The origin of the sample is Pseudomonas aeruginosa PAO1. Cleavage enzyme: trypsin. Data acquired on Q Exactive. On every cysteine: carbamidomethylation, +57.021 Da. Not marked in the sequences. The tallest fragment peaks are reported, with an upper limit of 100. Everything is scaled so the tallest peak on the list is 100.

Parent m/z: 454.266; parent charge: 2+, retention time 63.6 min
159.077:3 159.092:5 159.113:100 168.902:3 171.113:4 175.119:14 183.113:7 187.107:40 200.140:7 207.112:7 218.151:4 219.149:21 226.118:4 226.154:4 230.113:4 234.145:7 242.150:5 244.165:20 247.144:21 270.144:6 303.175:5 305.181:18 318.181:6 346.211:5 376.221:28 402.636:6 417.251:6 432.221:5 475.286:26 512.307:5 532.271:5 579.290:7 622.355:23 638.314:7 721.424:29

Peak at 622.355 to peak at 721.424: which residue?
Delta = 99.069; match: valine (V) (residue mass 99.068).

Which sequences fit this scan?
SVVFVAASK
Confidence: secure, 99%
Alternatives: none in contention

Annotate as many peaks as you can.
y2 = 234.15 | y3 = 305.18 | y4 = 376.22 | y5 = 475.29 | y6 = 622.36 | y7 = 721.42 | b2 = 187.11 | a2 = 159.11 | internal AS = 159.08 | internal VA = 171.11 | internal VF-28 = 219.15 | internal AAS = 230.11 | internal VAA = 242.15 | internal VF = 247.14 | internal FVA = 318.18 | internal VVF = 346.21 | internal VFVA = 417.25